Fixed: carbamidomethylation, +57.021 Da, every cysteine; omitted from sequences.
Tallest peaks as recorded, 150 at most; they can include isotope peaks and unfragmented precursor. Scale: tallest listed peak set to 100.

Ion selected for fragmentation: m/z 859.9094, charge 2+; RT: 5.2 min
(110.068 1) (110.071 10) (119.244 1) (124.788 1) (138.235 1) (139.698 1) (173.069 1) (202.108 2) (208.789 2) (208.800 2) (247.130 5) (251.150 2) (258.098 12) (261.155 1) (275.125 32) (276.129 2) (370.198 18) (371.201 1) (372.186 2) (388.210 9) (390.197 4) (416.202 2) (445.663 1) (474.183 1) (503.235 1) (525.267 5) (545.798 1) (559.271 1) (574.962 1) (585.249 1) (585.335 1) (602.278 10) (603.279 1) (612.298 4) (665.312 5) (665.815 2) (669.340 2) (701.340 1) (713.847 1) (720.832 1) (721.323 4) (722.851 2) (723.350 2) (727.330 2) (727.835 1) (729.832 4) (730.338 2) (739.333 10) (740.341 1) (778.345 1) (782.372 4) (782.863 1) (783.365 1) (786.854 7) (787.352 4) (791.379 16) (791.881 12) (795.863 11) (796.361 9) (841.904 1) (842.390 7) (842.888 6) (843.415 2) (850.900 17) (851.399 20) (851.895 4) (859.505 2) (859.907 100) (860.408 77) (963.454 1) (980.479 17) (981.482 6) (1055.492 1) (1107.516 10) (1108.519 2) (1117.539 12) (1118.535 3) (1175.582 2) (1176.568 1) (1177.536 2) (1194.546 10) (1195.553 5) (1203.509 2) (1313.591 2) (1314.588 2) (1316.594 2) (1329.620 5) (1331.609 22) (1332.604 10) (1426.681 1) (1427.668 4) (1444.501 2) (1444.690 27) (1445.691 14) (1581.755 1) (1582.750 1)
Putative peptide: HHLHSPRDHPDENK
Conf.: 99%
Alternatives: none
PTMs: none
Formula: C72H107N27O23
Monoisotopic mass: 1717.8033 Da
Cleavages seen: 10 of 13
Species: Homo sapiens
Observed mass: 1717.804 Da
Ions assigned:
110.071,imm(H)
247.130,a2
251.150,HL internal
261.155,y2
275.125,b2
276.129,b2 M+1
370.198,b3-H2O
371.201,b3-H2O M+1
372.186,y3-H2O
388.210,b3
390.197,y3
525.267,b4
559.271,b9²⁺
585.249,y5-NH3
602.278,y5
603.279,y5 M+1
612.298,b5
665.312,b11²⁺
665.815,b11²⁺ M+1
713.847,y12-H2O²⁺
720.832,b12-H2O²⁺
721.323,y6-H2O
722.851,y12²⁺
723.350,y12²⁺ M+1
729.832,b12²⁺
730.338,b12²⁺ M+1
739.333,y6
740.341,y6 M+1
778.345,b13-NH3²⁺
782.372,y13-H2O²⁺
782.863,y13-NH3²⁺
783.365,y13-NH3²⁺ M+1
786.854,b13²⁺
787.352,b13²⁺ M+1
791.379,y13²⁺
791.881,y13²⁺ M+1
850.900,precursor-H2O²⁺
851.399,precursor-NH3²⁺
851.895,precursor-NH3²⁺ M+1
859.907,precursor²⁺
860.408,precursor²⁺ M+1
963.454,b8-NH3
980.479,b8
981.482,b8 M+1
1107.516,y9
1108.519,y9 M+1
1117.539,b9
1118.535,b9 M+1
1194.546,y10
1195.553,y10 M+1
1313.591,y11-H2O
1314.588,y11-H2O M+1
1329.620,b11
1331.609,y11
1332.604,y11 M+1
1426.681,y12-H2O
1427.668,y12-NH3
1444.690,y12
1445.691,y12 M+1
1581.755,y13
1582.750,y13 M+1

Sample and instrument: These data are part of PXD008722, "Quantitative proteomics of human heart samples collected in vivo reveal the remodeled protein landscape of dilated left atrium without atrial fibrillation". Sample origin: Homo sapiens. Sample conditions: material: right atrium biopsy; clinical group: mitral valve regurgitation; fraction: 8. Digestion enzyme: trypsin. Fragmentation by HCD; spectra measured on Q Exactive.